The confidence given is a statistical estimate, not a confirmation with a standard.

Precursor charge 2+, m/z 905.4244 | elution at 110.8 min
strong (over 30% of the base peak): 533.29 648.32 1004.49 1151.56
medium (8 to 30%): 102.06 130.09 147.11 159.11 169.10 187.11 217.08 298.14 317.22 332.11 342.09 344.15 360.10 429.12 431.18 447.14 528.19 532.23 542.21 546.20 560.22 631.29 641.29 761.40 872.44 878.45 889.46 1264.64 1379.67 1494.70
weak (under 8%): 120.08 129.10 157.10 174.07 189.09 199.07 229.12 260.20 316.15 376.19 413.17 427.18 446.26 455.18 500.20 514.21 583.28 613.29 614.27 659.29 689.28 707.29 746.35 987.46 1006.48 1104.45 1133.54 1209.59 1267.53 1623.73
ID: VSEDDLFDQLDSEGIK (99%)
Mods: none | Monoisotopic mass: 1808.8316 Da | Mass error: +1.5 ppm | Explained intensity: 82% | Cleavages seen: 14 of 15 | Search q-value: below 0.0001 | Precursor neutral mass: 1808.834 Da | Order not fixed by the main ion series: V1-S2
Explained peaks: Imm-E (102.06), Imm-F (120.08), y1-H2O (129.10), y1-NH3 (130.09), y1 (147.11), a2 (159.11), b2-H2O (169.10), b2 (187.11), int. SE-CO (189.09), int. SE-H2O (199.07), int. SE (217.08), int. DL (229.12), y2 (260.20), b3-H2O (298.14), b3 (316.15), y3 (317.22), int. SED (332.11), int. EDD-H2O (342.09), int. DDL (344.15), int. EDD (360.10), int. DLF (376.19), b4-H2O (413.17), b4 (431.18), y4 (446.26), int. SEDD (447.14), b5-H2O (528.19), y5 (533.29), b5 (546.20), y6-NH3 (631.29), y6 (648.32), b6 (659.29), y7 (761.40), y8-NH3 (872.44), y8 (889.46), y9-NH3 (987.46), y9 (1004.49), y10-H2O (1133.54), y10 (1151.56), y11 (1264.64), y12 (1379.67), y13 (1494.70), y14 (1623.73)

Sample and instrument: The proteins were cleaved with trypsin. The technique used to fragment the peptides was HCD.